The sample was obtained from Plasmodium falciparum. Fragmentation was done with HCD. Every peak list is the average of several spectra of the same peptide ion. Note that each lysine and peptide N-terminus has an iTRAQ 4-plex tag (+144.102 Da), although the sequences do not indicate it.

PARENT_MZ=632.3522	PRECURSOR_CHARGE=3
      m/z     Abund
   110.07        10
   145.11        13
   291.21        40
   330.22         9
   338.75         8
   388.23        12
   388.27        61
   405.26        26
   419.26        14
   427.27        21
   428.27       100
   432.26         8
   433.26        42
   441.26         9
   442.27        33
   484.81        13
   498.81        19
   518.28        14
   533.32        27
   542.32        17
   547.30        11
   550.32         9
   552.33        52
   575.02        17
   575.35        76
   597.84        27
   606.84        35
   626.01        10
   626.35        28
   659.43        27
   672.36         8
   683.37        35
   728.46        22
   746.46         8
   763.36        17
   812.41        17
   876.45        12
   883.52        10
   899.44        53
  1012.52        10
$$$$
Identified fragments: {"y1 +K": 291.21, "y2 +N": 405.26, "y3 +F": 552.33, "y4 +M": 683.37, "y5 +E": 812.41, "y6 +S": 899.44, "y7 +L": 1012.52, "b3 +KIE": 659.43, "b3(2+)": 330.22, "b4 +S": 746.46, "b5 +H": 883.52, "b5(2+)": 442.27, "b6(2+) +L": 498.81, "b7(2+) +S": 542.32, "b8(2+) +E": 606.84, "b9(2+) +M": 672.36, "y2-NH3": 388.23, "b4-H2O": 728.46, "b5-H2O(2+)": 433.26, "b7-H2O(2+)": 533.32, "b8-H2O(2+)": 597.84, "parent-H2O(3+)": 626.35, "imm H": 110.07, "cleaved tag": 145.11}
Candidate sequences: {"KIESHLSEMFNK": "99%"}
Modifications: only the fixed ones; Formula: C76[13C]9H139N20[15N]3O23S; Monoisotopic mass: 1894.0348 Da; Matched intensity: 59%; Bonds covered: 9 of 11; Residues whose order the peaks leave open: K1-E3